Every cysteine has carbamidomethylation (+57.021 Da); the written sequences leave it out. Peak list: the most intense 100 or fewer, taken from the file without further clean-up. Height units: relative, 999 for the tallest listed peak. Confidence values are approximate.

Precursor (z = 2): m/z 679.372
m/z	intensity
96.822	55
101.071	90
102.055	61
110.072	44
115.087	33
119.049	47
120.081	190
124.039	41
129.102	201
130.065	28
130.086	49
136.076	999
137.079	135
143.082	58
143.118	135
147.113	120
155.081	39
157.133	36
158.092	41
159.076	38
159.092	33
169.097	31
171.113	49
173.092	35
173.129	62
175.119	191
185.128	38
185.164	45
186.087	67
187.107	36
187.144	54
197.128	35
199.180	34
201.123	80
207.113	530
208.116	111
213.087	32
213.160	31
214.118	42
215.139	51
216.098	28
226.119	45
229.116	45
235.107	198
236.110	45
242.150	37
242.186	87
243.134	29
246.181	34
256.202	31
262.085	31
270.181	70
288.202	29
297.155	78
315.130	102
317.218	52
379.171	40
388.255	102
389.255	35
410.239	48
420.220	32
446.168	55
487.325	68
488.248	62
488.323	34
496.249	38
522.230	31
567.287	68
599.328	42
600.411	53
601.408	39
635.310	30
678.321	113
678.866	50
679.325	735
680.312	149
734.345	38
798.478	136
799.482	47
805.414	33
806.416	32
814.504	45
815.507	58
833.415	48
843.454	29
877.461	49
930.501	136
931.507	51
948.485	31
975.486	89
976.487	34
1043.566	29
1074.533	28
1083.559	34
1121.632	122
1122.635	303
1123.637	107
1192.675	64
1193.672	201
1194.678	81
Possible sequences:
1. AAATISANAS[Formyl]AIIR, 25%
2. AAATIS[Formyl]ANASAIIR, 10%
Same sequence; the site is what is uncertain.
Peak annotations under the best match:
m/z 175.119: y1
m/z 930.501: y9
m/z 297.155: b4-H2O
m/z 143.082: b2
m/z 931.507: y9 isotope
m/z 410.239: b5-H2O
m/z 599.328: y12-H2O^2+
m/z 214.118: b3
m/z 158.092: y1-NH3
m/z 115.087: a2
m/z 288.202: y2

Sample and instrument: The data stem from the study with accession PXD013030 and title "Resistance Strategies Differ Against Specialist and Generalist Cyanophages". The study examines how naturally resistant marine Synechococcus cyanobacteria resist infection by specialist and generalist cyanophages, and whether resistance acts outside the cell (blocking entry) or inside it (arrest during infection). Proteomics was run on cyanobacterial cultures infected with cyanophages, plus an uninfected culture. Recorded for this sample: organism: Synechococcus; treatment: uninfected. The proteins were cleaved with trypsin. Mass spectrometer Q Exactive, fragmentation HCD.